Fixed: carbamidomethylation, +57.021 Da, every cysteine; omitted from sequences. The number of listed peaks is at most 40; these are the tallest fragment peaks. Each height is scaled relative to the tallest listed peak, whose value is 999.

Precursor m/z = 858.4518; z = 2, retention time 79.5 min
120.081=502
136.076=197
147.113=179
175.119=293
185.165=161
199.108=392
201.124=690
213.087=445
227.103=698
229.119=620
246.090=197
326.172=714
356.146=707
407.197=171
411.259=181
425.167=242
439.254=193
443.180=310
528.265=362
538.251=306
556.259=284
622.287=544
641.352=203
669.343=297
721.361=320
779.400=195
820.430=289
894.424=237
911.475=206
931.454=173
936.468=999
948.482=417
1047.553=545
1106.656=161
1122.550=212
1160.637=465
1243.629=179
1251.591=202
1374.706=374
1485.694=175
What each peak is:
y1 +K 147.113
y3 +ME 407.197
y5 +SQ 622.287
y6 +V 721.361
y7 +V 820.430
y8 +Q 948.482
y9 +V 1047.553
y10 +L 1160.637
b2 +PE 227.103
b3 +E 356.146
b4 +S 443.180
b5 +L 556.259
b6 +L 669.343
y8-NH3 931.454
b4-H2O 425.167
b5-H2O 538.251
a2 199.108
a5 528.265
a6 641.352
int(SL) 201.124
Proposed peptides:
  PEESLLVQVVSQMEK	0.99
Modified residues: none
Formula: C74H126N18O26S
Calculated monoisotopic mass: 1714.8811 Da
Mass error: +4.6 ppm
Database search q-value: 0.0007
Observed mass: 1714.889 Da

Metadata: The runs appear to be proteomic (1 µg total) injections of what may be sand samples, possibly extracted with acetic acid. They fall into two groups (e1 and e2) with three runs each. Protein cleavage by trypsin. The spectra were recorded with HCD fragmentation.